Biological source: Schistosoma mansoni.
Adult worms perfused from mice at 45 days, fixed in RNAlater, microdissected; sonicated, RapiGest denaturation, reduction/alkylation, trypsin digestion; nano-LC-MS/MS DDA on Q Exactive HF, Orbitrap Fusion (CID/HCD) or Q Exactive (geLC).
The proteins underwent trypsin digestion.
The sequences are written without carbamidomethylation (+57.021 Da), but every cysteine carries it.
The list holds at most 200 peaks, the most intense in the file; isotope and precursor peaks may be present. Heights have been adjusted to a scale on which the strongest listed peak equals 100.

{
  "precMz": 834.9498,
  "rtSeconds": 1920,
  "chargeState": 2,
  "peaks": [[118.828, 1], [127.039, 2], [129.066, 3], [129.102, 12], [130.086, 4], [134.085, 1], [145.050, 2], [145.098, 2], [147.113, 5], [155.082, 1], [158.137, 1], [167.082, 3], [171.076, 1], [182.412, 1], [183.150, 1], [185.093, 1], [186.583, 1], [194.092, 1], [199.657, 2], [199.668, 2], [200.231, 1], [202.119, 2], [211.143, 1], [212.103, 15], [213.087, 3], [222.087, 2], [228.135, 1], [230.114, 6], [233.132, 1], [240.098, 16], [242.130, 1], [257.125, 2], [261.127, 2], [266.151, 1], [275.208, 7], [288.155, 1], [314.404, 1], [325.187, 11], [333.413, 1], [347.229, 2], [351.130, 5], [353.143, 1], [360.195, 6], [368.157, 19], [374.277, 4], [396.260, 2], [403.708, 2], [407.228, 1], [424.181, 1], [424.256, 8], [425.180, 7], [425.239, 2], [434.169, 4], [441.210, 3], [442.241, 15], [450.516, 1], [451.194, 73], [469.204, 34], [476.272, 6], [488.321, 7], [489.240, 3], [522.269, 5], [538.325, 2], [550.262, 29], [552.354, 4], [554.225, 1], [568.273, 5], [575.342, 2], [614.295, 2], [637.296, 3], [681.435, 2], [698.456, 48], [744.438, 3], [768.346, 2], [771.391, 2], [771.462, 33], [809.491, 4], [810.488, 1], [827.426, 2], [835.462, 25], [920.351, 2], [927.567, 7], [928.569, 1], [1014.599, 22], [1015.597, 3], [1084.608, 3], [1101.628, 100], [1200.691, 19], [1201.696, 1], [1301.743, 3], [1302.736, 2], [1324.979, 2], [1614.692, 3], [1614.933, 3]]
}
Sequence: [-17.0265]-QQQTVSSTQPLNVKK
Chance of being right: 99%
Mods: cyclisation to pyroglutamate on the N-terminus | Error: +0.5 ppm | Explained intensity: 74% | Protein match: Dolichyl-diphosphooligosaccharide--protein glycosyltransferase subunit 2 (G4LWX4) | Taxon: Schistosoma mansoni | Measured neutral mass: 1667.885 Da | Order taken from the database: Q1-Q2, T8-Q9, P10-L11
Fragment annotation:
147.11 y1 +K
275.21 y2 +K
374.28 y3 +V
488.32 y4 +N
698.46 y6 +PL
927.57 y8 +TQ
1014.60 y9 +S
1101.63 y10 +S
1200.69 y11 +V
1301.74 y12 +T
240.10 b2 +[-17.0265]-QQ
368.16 b3 +Q
469.20 b4 +T
568.27 b5 +V
129.10 y1-18
130.09 y1-17
681.44 y6-17
809.49 y7-17
1084.61 y10-17
222.09 b2-18
351.13 b3-17
451.19 b4-18
550.26 b5-18
637.30 b6-18
212.10 a2
441.21 a4
183.15 int. PL-28
202.12 int. QT-28
211.14 int. PL
228.14 int. LN
230.11 int. QT
257.13 int. QQ
288.16 int. TVS
325.19 int. PLN
424.26 int. PLNV
552.35 int. PLNVK
810.49 y7-17 isotope
928.57 y8 isotope
1015.60 y9 isotope
1201.70 y11 isotope
1302.74 y12 isotope